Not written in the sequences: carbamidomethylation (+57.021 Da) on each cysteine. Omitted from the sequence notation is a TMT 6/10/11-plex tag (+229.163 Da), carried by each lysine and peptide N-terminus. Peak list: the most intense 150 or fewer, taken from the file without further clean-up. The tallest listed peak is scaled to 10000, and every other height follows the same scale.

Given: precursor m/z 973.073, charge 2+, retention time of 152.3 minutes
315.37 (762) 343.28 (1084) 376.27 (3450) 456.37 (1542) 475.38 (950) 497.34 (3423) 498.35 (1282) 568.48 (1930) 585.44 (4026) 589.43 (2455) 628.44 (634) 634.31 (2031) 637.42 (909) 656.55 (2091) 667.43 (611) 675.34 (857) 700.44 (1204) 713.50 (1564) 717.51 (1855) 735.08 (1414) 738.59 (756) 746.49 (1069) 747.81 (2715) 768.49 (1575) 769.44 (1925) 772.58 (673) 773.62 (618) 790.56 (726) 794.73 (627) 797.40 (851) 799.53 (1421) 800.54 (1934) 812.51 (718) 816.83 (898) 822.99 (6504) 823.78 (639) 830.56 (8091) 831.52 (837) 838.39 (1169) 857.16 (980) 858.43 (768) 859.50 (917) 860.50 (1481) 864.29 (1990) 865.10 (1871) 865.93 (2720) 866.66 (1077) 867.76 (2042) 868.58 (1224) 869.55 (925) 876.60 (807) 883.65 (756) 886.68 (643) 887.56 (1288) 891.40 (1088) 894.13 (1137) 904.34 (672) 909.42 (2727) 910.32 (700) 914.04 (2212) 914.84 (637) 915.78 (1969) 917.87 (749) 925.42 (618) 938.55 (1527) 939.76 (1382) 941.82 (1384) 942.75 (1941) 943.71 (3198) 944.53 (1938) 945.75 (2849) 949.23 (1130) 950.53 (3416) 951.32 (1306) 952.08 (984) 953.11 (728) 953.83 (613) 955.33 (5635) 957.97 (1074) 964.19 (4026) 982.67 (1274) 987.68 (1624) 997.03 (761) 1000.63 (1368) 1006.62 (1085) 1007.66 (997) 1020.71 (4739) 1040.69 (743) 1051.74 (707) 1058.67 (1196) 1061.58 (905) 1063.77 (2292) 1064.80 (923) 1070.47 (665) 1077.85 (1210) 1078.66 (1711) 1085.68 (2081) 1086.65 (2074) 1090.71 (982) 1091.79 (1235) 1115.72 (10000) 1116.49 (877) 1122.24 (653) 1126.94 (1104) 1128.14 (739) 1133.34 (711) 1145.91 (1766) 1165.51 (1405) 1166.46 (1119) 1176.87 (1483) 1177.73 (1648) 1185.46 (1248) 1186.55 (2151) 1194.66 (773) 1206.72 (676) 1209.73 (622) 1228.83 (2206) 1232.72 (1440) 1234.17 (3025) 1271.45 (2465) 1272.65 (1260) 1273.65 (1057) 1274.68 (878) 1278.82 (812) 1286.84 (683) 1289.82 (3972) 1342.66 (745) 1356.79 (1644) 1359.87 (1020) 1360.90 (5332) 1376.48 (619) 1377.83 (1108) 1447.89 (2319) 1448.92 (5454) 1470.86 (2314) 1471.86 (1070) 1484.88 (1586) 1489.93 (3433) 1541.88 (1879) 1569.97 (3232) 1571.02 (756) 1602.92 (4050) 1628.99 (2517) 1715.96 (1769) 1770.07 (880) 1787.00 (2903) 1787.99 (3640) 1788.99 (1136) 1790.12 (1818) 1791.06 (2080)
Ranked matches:
  LLEAGSSLDIQNVK 99%
PTMs: only the fixed ones
Molecular formula: C80[13C]8H151N19[15N]2O27
Calculated mass: 1944.1297 Da
Share of listed intensity explained: 32%
Backbone bonds with an ion: 13 of 13
Precursor neutral mass: 1944.131 Da
Residues whose order the peaks leave open: none
What each peak is: [(315.37, "a1"), (343.28, "b1"), (376.27, "y1"), (456.37, "b2"), (475.38, "y2"), (585.44, "b3"), (589.43, "y3"), (628.44, "a4"), (656.55, "b4"), (713.50, "b5"), (717.51, "y4"), (772.58, "a6"), (800.54, "b6"), (812.51, "y5-18"), (830.56, "y5"), (831.52, "y5+i"), (887.56, "b7"), (945.75, "y6"), (964.19, "prec-18^2"), (982.67, "b8-18"), (1000.63, "b8"), (1040.69, "y7-18"), (1058.67, "y7"), (1115.72, "b9"), (1228.83, "b10"), (1232.72, "y9"), (1289.82, "y10"), (1356.79, "b11"), (1360.90, "y11"), (1470.86, "b12"), (1489.93, "y12"), (1569.97, "b13"), (1571.02, "b13+i"), (1602.92, "y13")]

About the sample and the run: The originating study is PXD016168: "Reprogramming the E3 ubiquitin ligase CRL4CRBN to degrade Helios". Material from Homo sapiens was analysed. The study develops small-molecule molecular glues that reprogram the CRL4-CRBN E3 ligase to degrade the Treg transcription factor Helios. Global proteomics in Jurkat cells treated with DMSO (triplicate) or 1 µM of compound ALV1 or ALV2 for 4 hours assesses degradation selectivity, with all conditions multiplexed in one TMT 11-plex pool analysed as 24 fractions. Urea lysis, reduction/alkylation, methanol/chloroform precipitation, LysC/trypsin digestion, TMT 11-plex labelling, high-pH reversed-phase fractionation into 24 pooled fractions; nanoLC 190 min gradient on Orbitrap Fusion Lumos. Experimental condition: run type: fraction series; strain: Jurkat; material: cells; health: T-cell acute lymphoblastic leukemia cell line; time: 4 hours; tmt channels: vehicle (DMSO) x3, ALV1 1 µM, ALV2 1 µM; fraction: 17. Digestion of the proteins employed trypsin. Setup: Orbitrap Fusion Lumos, CID. Fragment tolerance: 0.5 m/z.